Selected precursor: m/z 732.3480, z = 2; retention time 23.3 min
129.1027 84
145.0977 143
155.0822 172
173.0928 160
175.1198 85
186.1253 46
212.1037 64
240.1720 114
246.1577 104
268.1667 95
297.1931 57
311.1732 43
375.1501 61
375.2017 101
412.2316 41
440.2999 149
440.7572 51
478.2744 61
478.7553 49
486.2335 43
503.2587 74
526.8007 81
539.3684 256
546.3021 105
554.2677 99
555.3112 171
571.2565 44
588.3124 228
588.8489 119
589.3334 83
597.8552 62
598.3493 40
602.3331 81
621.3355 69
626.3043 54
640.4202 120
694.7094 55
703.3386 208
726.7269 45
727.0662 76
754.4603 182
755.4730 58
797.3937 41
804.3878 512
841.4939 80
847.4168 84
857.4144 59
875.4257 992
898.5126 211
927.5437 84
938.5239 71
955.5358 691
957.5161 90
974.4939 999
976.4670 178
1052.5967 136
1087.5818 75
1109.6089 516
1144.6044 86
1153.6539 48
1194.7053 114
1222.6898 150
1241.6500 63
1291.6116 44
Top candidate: TASDIENMVQNNK (prob. 0.90)
Modifications: none; Calculated monoisotopic mass: 1462.6722 Da; Mass error: +6.3 ppm; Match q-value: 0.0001; From protein: Uncharacterized protein (SAMN02745219_03191, A0A1M6LMI8); Position in protein: 1159-1171; Measured neutral mass: 1462.681 Da; Order not fixed by the main ion series: T1-A2, S3-D4, N7-M8, N11-K13
Explained peaks: 129.1027 [y1-H2O+]; 145.0977 [a2+]; 155.0822 [b2-H2O+]; 173.0928 [b2+]; 375.1501 [b4+]; 375.2017 [y3+]; 486.2335 [y4-NH3+]; 503.2587 [y4+]; 602.3331 [y5+]; 847.4168 [y7+]; 976.4670 [y8+]; 1291.6116 [y11+]
Probable co-eluting peptide: RVAIVTNSGGPGIVATDNVEAR (3+), giving 175.1198 [y1+]; 246.1577 [y2+]; 440.2999 [b4+]; 539.3684 [b5+]; 588.3124 [y5+]; 640.4202 [b6+]; 703.3386 [y6+]; 754.4603 [b7+]; 804.3878 [y7+]; 841.4939 [b8+]; 875.4257 [y8+]; 898.5126 [b9+]; 955.5358 [b10+]; 974.4939 [y9+]; 1052.5967 [b11+]; 1087.5818 [y10+]; 1109.6089 [b12+]; 1144.6044 [y11+]

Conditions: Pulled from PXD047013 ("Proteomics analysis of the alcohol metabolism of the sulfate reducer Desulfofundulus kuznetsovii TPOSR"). Origin (species): Desulfofundulus sp. TPOSR. Recorded for this sample: strain: TPOSR (DSM 110707); genome: GCF_011393055.1; material: cells; treatment: lactate (20 mM) as electron donor; time: mid-exponential phase. Digestion was done with trypsin. Instrument: Orbitrap Exploris 480, HCD.